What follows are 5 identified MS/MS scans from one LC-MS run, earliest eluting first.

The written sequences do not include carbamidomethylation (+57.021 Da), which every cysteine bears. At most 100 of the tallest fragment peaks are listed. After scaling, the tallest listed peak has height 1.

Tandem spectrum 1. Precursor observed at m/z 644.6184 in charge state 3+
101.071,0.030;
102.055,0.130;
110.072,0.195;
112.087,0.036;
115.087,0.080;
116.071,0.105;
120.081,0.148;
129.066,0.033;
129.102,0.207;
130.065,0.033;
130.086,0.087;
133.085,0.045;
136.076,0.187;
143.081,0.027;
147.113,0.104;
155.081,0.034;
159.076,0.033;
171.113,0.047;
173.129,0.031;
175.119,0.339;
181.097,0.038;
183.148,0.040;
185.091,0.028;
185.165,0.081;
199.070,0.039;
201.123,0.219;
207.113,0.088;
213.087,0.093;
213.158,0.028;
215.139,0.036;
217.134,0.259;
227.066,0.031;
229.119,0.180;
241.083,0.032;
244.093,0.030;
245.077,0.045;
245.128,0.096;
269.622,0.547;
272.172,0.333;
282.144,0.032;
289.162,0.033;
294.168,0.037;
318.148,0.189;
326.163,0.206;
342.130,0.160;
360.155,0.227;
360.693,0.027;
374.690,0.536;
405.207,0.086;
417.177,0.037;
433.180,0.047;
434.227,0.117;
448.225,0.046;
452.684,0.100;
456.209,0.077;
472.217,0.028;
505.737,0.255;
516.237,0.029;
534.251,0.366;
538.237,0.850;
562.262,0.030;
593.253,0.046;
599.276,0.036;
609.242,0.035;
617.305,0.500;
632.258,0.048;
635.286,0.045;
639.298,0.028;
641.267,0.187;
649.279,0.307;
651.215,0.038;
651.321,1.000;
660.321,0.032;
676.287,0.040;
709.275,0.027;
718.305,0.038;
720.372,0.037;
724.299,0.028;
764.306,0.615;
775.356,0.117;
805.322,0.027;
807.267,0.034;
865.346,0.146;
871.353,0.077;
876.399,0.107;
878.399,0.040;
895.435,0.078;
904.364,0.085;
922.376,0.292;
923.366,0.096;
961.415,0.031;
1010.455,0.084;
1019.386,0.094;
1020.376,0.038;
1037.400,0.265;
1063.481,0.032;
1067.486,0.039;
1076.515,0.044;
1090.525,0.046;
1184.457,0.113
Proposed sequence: HREDIPFDGTN(+0.98)DETER
Certainty: very high
Modifications: deamidation on N11
Error: +2.1 ppm
Cleavages seen: 12 of 15
Organism: Homo sapiens
Residues whose order the peaks leave open: H1-R2, E3-D4, T14-E15
Ions assigned: 102.055 [imm E] | 110.072 [imm H] | 112.087 [imm R-NH3] | 120.081 [imm F] | 159.076 [int GT] | 175.119 [y1] | 201.123 [int DI-CO] | 217.134 [int PF-CO] | 227.066 [int ED-H2O] | 229.119 [int DI] | 245.077 [int ED] | 245.128 [int PF] | 269.622 [b4 2+] | 294.168 [b2] | 326.163 [b5 2+] | 360.155 [int PFD] | 374.690 [b6 2+] | 405.207 [y3] | 417.177 [int PFDG] | 433.180 [y7 2+] | 448.225 [b7 2+] | 452.684 [y8-H2O 2+] | 505.737 [b8 2+] | 516.237 [y4-H2O] | 534.251 [y4] | 538.237 [b4] | 632.258 [y5-NH3] | 641.267 [y11 2+] | 649.279 [y5] | 651.321 [b5] | 764.306 [y6] | 865.346 [y7] | 895.435 [b7] | 904.364 [y8-H2O] | 922.376 [y8] | 1019.386 [y9-H2O] | 1020.376 [y9-NH3] | 1037.400 [y9] | 1067.486 [b9] | 1184.457 [y10]

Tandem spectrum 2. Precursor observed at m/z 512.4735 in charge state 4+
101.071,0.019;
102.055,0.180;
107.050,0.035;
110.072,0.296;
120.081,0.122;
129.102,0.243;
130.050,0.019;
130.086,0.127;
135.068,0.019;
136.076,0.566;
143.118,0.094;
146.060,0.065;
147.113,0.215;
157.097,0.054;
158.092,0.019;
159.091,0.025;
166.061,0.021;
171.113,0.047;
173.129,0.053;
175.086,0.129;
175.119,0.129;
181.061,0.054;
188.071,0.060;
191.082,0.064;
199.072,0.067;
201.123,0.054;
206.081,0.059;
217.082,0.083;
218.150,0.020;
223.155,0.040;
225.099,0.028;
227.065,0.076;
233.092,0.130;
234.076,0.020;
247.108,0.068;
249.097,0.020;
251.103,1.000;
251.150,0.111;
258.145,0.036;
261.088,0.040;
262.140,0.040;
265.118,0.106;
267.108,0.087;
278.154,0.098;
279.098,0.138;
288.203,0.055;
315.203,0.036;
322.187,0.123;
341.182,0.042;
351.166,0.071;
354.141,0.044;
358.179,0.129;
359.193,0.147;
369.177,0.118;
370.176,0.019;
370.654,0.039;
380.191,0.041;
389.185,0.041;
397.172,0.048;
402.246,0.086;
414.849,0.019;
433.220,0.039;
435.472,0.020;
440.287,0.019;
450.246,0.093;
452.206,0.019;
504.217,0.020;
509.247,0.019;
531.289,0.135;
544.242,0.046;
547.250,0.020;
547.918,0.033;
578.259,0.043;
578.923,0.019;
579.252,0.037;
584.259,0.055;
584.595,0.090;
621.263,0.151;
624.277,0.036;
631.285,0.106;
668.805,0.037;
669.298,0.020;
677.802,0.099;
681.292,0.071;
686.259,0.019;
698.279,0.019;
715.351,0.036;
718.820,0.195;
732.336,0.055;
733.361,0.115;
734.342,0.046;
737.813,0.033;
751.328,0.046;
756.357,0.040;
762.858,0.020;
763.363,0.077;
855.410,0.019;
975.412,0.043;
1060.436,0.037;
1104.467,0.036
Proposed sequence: DYEDGILHENETSHEMK
Certainty: very high
Modifications: none
Error: +0.6 ppm
Cleavages seen: 12 of 16
Organism: Homo sapiens
Residues whose order the peaks leave open: D1-Y2, N10-E11, S13-E15
Ions assigned: 102.055 [imm E] | 110.072 [imm H] | 129.102 [y1-H2O] | 130.086 [y1-NH3] | 136.076 [imm Y] | 147.113 [y1] | 251.103 [a2] | 261.088 [b2-H2O] | 278.154 [y2] | 279.098 [b2] | 354.141 [int SHE] | 380.191 [int LHE] | 389.185 [y3-H2O] | 452.206 [y11 3+] | 547.250 [y14 3+] | 621.263 [y10 2+] | 631.285 [y5] | 668.805 [y11-H2O 2+] | 669.298 [y11-NH3 2+] | 677.802 [y11 2+] | 732.336 [y6] | 734.342 [y12 2+] | 762.858 [y13 2+] | 975.412 [y8] | 1104.467 [y9]

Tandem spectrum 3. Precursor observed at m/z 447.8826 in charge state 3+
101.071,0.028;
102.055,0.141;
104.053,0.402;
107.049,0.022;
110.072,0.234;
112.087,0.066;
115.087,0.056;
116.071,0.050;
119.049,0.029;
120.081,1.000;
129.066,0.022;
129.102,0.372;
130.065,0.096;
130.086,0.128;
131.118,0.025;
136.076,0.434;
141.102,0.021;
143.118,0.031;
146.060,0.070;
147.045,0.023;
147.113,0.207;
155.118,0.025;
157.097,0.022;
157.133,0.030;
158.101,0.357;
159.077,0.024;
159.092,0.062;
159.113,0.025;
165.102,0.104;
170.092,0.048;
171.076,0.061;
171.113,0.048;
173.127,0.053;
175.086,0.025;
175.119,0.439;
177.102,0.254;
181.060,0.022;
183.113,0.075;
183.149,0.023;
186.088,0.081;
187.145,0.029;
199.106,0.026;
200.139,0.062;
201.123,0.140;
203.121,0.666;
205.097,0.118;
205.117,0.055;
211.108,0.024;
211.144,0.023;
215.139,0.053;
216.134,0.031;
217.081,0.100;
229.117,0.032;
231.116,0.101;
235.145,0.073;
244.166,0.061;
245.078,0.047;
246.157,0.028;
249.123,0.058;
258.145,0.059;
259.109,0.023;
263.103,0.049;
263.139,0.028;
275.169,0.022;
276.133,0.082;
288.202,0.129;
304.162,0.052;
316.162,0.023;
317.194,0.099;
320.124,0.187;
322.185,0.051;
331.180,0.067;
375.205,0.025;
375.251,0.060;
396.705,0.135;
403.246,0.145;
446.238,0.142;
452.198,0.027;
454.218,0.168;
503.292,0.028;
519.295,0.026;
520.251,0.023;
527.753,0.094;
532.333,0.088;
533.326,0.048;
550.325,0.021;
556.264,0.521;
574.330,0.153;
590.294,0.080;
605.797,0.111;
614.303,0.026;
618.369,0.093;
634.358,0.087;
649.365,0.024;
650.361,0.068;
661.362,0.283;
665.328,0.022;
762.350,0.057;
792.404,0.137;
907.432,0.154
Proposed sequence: MVGFDMSKEAAR
Certainty: very high
Modifications: none
Error: +3.2 ppm
Cleavages seen: 11 of 11
Organism: Homo sapiens
Residues whose order the peaks leave open: none
Ions assigned: 102.055 [imm E] | 104.053 [imm M] | 112.087 [imm R-NH3] | 120.081 [imm F] | 129.102 [int VG-CO] | 157.097 [int VG] | 175.119 [y1] | 177.102 [int GF-CO] | 203.121 [a2] | 205.097 [int GF] | 216.134 [int SK] | 231.116 [b2] | 246.157 [y2] | 258.145 [int KE] | 263.103 [int FD] | 317.194 [y3] | 320.124 [int GFD] | 396.705 [y7 2+] | 446.238 [y4] | 454.218 [y8 2+] | 527.753 [y9 2+] | 556.264 [y10 2+] | 574.330 [y5] | 605.797 [y11 2+] | 661.362 [y6] | 792.404 [y7] | 907.432 [y8]

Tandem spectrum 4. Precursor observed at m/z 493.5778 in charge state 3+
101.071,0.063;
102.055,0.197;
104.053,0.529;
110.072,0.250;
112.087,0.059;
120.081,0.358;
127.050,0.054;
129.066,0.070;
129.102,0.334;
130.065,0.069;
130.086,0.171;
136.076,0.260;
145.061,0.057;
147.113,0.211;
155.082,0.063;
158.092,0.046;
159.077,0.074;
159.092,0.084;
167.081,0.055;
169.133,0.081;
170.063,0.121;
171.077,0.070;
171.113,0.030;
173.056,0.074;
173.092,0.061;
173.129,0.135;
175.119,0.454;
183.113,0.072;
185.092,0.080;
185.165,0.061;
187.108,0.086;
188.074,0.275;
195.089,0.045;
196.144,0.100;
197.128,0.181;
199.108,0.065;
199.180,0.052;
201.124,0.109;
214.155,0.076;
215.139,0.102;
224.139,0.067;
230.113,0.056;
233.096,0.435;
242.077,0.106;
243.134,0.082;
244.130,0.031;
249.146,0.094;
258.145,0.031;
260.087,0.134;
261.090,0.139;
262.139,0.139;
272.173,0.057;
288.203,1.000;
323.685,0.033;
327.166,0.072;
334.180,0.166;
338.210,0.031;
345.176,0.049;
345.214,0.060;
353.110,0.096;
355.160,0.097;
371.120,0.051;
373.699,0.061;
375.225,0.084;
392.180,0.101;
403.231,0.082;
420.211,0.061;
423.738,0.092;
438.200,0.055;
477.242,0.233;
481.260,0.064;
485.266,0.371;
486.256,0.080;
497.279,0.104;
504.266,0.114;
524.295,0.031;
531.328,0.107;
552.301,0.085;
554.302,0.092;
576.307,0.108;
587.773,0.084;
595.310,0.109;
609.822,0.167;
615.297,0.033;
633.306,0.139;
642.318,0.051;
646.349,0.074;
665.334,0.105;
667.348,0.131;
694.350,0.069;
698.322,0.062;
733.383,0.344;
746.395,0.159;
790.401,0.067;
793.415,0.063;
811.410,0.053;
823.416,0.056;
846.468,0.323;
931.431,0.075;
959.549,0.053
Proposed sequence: MEN(+0.98)GSILSDKDLR
Certainty: very high
Modifications: deamidation on N3
Error: +2.2 ppm
Cleavages seen: 10 of 12
Residues whose order the peaks leave open: M1-E2, G4-S5
Ions assigned: 102.055 [imm E] | 104.053 [imm M] | 112.087 [imm R-NH3] | 158.092 [y1-NH3] | 175.119 [y1] | 233.096 [a2] | 242.077 [int N(+0.98)GS-H2O] | 258.145 [int GSI] | 260.087 [int N(+0.98)GS] | 261.090 [b2] | 288.203 [y2] | 323.685 [y5 2+] | 403.231 [y3] | 423.738 [y7 2+] | 531.328 [y4] | 552.301 [y10 2+] | 609.822 [y11 2+] | 646.349 [y5] | 665.334 [y12-H2O 2+] | 733.383 [y6] | 846.468 [y7] | 959.549 [y8]

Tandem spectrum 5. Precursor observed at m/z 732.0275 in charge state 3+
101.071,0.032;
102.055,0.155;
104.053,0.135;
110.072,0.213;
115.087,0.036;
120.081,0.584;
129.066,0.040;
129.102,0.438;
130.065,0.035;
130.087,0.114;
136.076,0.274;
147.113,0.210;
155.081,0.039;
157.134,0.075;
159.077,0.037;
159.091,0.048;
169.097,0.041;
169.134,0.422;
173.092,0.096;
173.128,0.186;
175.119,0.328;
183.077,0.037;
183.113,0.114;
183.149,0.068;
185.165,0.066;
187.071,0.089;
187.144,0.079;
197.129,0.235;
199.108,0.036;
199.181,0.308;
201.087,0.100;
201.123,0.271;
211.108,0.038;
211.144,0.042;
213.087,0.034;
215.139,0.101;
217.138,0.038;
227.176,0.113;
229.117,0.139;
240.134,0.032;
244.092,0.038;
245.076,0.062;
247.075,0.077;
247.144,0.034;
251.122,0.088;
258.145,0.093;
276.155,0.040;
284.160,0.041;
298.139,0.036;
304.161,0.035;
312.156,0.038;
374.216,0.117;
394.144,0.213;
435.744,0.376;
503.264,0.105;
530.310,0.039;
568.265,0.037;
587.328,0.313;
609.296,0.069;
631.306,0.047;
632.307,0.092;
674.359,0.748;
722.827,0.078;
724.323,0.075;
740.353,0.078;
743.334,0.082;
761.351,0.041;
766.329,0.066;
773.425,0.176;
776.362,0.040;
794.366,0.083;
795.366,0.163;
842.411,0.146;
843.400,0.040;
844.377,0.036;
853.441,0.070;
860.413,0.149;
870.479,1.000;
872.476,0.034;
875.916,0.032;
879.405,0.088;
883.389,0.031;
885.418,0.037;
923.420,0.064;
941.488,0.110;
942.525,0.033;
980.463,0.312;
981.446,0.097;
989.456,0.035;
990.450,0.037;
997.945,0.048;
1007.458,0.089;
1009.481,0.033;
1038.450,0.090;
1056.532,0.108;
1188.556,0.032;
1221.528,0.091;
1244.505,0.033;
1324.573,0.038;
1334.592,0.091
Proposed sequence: EVEKM(+15.99)GAVFMDAPVSGGVGAAR
Certainty: very high
Modifications: oxidation on M5
Error: +2.2 ppm
Cleavages seen: 11 of 21
Organism: Homo sapiens
Residues whose order the peaks leave open: E1-V2, E3-A7, F9-M10, D11-A12, G17-V18, G19-A21
Ions assigned: 101.071 [int GA-CO] | 102.055 [a1] | 104.053 [imm M] | 120.081 [imm F] | 129.066 [int GA] | 159.077 [int DA-CO] | 169.097 [int AP] | 169.134 [int PV-CO] | 175.119 [y1] | 187.071 [int DA] | 197.129 [int PV] | 201.123 [a2] | 211.108 [b2-H2O] | 229.117 [b2] | 240.134 [int EK-H2O] | 247.075 [int MD] | 247.144 [int VF] | 258.145 [int EK] | 284.160 [int PVS] | 374.216 [y4] | 394.144 [int FMD] | 435.744 [y10 2+] | 530.310 [y6] | 587.328 [y7] | 674.359 [y8] | 743.334 [b7-H2O] | 761.351 [b7] | 773.425 [y9] | 795.366 [b15-H2O 2+] | 842.411 [b8-H2O] | 843.400 [b8-NH3] | 853.441 [y10-NH3] | 860.413 [b8] | 870.479 [y10] | 990.450 [b9-NH3] | 1056.532 [y12] | 1324.573 [b12]

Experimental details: The biological material was derived from Homo sapiens. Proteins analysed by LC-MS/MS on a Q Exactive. Recorded for this sample: method: Q Exactive, LC-MS/MS. Digest: trypsin. Peptide fragmentation: HCD.